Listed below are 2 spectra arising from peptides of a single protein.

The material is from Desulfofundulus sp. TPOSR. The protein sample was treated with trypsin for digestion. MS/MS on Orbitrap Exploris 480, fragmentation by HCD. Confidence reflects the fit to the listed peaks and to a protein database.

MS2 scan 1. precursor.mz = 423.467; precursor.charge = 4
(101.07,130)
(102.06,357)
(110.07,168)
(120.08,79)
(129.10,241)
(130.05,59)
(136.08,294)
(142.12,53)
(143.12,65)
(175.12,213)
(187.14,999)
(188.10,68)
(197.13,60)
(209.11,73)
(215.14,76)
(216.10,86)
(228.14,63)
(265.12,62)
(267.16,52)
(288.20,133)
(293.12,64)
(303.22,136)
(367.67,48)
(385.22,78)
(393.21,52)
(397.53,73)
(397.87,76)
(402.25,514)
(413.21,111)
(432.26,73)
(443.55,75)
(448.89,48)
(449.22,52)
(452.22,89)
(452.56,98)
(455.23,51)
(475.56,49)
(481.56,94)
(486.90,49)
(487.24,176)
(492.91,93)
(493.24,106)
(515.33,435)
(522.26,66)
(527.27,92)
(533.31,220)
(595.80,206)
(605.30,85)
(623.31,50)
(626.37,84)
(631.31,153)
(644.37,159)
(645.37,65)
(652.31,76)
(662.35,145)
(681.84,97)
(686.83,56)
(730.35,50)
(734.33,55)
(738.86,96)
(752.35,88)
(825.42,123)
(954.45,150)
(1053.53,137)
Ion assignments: 102.06: immonium E, 110.07: immonium H, 136.08: immonium Y, 175.12: y1, 187.14: a2, 188.10: int(NT-CO), 197.13: b2-H2O, 209.11: int(AH), 215.14: b2, 216.10: int(NT), 228.14: int(IN), 265.12: int(EY-CO), 267.16: y4²⁺, 293.12: int(EY), 303.22: y2, 397.53: y9³⁺, 397.87: y9³⁺ iso1, 413.21: y6²⁺, 432.26: y3, 492.91: y12³⁺, 527.27: y8²⁺, 533.31: y4, 595.80: y9²⁺, 631.31: y10²⁺, 662.35: y5, 681.84: y11²⁺, 730.35: y12-NH3²⁺, 738.86: y12²⁺, 825.42: y6, 954.45: y7, 1053.53: y8
Plausible peptides:
  TINTAHVEYETEKR	confident

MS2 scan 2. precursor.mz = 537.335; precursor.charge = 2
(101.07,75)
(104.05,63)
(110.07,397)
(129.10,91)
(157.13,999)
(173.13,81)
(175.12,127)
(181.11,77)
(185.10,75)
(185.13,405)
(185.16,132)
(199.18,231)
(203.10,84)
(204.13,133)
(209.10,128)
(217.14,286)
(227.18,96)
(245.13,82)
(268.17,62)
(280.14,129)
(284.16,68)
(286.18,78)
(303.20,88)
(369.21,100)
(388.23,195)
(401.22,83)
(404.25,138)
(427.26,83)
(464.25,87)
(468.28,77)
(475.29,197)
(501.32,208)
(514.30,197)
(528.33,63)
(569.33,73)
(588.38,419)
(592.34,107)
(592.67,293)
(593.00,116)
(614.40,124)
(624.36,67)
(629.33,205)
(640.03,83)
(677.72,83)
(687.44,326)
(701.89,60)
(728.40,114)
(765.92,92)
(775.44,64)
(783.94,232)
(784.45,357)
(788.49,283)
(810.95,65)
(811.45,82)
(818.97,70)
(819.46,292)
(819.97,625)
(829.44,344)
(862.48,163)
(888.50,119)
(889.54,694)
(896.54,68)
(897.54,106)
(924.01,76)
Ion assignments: 129.10: y1-H2O, 157.13: a2, 185.13: b2, 204.13: y2, 268.17: b3-H2O, 286.18: b3, 303.20: y3, 369.21: b4-H2O, 404.25: y4, 468.28: b5-H2O, 475.29: y5, 528.33: precursor-H2O²⁺, 588.38: y6, 687.44: y7, 788.49: y8, 889.54: y9
Plausible peptides:
  AITTVLATVGK	confident

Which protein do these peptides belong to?
Elongation factor Tu (tuf, A0A1M6M036, Desulfofundulus thermosubterraneus).

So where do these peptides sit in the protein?
AITTVLATVGK (31-41), TINTAHVEYETEKR (62-75).

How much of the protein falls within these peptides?
The peptides cover 25 of the 400 residues, i.e. 6%.